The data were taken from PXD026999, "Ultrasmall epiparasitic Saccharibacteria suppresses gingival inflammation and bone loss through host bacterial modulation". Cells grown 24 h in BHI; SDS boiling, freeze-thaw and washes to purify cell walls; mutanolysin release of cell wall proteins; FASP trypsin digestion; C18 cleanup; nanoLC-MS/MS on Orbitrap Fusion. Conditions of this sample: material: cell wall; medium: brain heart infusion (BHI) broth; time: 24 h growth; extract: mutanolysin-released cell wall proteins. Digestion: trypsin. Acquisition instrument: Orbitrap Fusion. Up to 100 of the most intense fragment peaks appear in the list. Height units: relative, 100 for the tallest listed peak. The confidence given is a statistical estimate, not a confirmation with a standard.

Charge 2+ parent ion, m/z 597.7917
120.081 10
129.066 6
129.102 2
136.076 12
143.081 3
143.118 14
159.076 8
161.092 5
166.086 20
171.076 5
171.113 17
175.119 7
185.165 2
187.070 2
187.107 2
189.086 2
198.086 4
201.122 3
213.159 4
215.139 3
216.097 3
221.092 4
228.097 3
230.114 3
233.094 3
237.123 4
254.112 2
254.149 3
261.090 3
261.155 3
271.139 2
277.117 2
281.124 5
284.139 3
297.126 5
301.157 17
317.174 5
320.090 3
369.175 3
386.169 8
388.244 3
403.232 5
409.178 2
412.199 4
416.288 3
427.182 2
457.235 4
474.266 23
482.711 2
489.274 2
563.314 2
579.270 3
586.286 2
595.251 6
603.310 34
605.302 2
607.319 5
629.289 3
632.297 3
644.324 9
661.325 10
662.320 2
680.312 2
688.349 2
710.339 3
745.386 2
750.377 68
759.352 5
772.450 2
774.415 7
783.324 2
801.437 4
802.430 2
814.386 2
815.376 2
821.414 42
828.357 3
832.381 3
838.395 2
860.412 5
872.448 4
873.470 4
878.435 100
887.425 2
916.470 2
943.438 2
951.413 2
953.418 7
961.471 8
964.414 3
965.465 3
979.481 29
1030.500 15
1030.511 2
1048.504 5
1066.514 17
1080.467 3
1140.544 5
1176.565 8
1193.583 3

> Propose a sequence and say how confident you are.
GASTGAFEAVER
Match confidence: very strong
Next best: none

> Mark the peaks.
878.44 y8, 750.38 y6, 821.41 y7, 603.31 y5, 979.48 y9, 474.27 y4, 171.11 int. AV, 1066.51 y10, 143.12 int. AV-CO, 120.08 imm F, 961.47 y9-H2O, 159.08 int. AS, 175.12 y1, 129.07 b2, 403.23 y3, 171.08 int. ST-H2O, 1048.50 y10-H2O, 161.09 int. ST-CO, 457.24 y4-NH3, 198.09 b3-H2O, 216.10 b3, 230.11 int. TGA, 189.09 int. ST, 277.12 int. FE, 586.29 y5-NH3

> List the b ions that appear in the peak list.
b2 and b3.